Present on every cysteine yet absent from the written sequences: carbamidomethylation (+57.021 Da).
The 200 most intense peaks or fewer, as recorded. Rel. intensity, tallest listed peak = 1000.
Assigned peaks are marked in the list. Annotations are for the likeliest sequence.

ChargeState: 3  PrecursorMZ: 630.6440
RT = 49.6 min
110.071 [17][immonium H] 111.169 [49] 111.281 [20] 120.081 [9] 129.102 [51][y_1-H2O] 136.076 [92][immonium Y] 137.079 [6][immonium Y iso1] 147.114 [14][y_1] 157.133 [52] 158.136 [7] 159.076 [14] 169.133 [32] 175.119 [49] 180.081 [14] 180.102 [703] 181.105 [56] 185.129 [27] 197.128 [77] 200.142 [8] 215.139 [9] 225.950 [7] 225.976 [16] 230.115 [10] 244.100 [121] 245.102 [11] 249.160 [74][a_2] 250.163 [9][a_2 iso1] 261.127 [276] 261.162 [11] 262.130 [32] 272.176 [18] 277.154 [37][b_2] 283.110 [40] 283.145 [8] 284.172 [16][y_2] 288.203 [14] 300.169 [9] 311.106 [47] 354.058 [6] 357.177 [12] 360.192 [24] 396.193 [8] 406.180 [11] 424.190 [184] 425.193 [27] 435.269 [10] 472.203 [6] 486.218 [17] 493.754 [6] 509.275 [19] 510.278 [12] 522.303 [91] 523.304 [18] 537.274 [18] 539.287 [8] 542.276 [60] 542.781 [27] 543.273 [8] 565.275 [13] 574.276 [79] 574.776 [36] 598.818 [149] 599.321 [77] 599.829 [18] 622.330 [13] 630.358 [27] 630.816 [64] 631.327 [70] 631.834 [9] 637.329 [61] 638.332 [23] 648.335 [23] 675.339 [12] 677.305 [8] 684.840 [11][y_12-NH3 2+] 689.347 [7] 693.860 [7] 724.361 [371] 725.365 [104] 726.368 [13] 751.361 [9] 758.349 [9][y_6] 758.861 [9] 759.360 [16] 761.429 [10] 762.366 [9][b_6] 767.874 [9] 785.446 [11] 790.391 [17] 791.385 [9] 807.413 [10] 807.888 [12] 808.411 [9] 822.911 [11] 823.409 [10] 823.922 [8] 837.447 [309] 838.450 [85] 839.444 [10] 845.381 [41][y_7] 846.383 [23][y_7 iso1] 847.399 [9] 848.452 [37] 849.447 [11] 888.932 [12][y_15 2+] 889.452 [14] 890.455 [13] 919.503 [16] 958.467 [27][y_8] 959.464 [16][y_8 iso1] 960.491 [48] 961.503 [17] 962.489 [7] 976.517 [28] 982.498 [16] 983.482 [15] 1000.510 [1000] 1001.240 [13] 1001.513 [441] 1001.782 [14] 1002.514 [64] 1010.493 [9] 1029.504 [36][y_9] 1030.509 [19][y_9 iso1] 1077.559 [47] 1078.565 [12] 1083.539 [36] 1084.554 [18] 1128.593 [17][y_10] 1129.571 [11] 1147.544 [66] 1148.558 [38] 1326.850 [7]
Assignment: LYLDQEVALSEDMVHK (highly likely, 90%)
Formula: C83H132N20O28S
Monoisotopic mass: 1888.9241 Da
Backbone bonds with an ion: 9 of 15
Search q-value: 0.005
Neutral mass: 1888.910 Da
Order not fixed by the main ion series: L3-E6, E11-V14
Further peaks fit a co-eluting peptide: IM(+15.99)YLSDSFLR (2+, m/z 630.82): y_1 175.119, b_2 261.127, y_2 288.203, b_3 424.190, y_3 435.269, y_4 522.303, b_4 537.274, y_5 637.329, y_6 724.361, y_7 837.447, y_8 1000.510, y_9 1147.544

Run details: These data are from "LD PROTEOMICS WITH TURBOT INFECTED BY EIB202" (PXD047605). Organism of origin: Scophthalmus maximus. Conditions of this sample: material: liver lipid droplets; time: 48 hours post-injection; treatment: PBS injection (control). enzyme=trypsin. Mass spectrometer Q Exactive HF, fragmentation HCD.